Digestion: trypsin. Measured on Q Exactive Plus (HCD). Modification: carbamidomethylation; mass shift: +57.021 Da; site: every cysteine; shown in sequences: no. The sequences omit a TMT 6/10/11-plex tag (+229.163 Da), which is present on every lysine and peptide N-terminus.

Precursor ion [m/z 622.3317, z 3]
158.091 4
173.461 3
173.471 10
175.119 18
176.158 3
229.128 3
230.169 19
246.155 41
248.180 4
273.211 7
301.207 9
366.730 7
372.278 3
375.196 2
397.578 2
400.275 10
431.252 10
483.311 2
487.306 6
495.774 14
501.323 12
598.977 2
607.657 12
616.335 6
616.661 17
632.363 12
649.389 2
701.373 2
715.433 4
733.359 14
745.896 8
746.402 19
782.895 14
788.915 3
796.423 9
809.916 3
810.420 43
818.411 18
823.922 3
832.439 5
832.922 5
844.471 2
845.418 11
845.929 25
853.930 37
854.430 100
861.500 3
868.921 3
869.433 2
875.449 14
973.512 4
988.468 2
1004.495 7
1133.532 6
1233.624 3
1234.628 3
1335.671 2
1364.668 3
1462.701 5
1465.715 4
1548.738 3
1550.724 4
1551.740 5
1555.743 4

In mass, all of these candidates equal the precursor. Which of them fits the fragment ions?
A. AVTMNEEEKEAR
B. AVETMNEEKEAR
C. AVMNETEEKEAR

Option A.

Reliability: almost certain, 99%
Annotated peaks: b10++ at 810.420; y2 at 246.155; b5 at 746.402; intact tag at 230.169; y1 at 175.119; precursor-NH3+++ at 616.661; y11++ at 782.895; y6++ at 495.774; y10++ at 733.359; b6 at 875.449; b3 at 501.323; b4 at 632.363; y5++ at 431.252; b2 at 400.275; b1 at 301.207; b9++ at 745.896; b7 at 1004.495; y4++ at 366.730; a1 at 273.211; int. EK at 487.306; b8 at 1133.532; y1-NH3 at 158.091; y10 at 1465.715; y4-NH3 at 715.433; y6-NH3 at 973.512; y8 isotope at 1234.628; y8 at 1233.624; a2 at 372.278; y5 at 861.500; y2-NH3 at 229.128; y9 at 1364.668; y3 at 375.196; b3-H2O at 483.311; y5-NH3 at 844.471